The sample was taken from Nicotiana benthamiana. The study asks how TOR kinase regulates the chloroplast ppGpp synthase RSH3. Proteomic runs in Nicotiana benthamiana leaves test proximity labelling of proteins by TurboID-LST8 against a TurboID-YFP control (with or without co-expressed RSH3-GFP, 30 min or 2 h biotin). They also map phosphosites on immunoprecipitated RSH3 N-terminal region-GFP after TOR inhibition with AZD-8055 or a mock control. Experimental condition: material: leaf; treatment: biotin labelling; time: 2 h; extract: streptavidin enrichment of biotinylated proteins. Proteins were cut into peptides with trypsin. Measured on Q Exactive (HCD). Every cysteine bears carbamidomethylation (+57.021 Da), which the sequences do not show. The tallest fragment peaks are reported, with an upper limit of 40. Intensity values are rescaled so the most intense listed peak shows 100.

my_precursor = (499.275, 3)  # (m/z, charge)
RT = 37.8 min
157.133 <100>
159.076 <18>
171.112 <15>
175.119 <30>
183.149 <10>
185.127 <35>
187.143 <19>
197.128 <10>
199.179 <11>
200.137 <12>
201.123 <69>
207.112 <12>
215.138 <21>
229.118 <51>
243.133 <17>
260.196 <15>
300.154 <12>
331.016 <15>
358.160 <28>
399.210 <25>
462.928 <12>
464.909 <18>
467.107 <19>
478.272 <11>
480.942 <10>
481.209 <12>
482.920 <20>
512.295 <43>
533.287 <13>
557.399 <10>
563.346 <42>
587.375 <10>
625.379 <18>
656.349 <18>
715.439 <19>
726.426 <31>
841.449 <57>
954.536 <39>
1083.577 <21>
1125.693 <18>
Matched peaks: 157.13 = a2, 175.12 = y1, 185.13 = b2, 187.14 = internal TI-CO, 197.13 = internal TI-H2O, 201.12 = internal LS, 215.14 = internal TI, 229.12 = internal LD, 243.13 = internal LE, 300.15 = b3, 358.16 = internal DLE, 399.21 = y3, 512.30 = y4, 533.29 = y9-H2O 2+, 625.38 = y5, 656.35 = y11 2+, 726.43 = y6, 841.45 = y7, 954.54 = y8, 1083.58 = y9
Top hit: ALDLELDTILSHR - confident, 99%
Elemental formula: C65H110N18O22
Theoretical neutral mass: 1494.8042 Da
Matched intensity: 68%
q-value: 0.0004
Neutral mass: 1494.803 Da
Order not shown by the fragments: A1-L2, S11-H12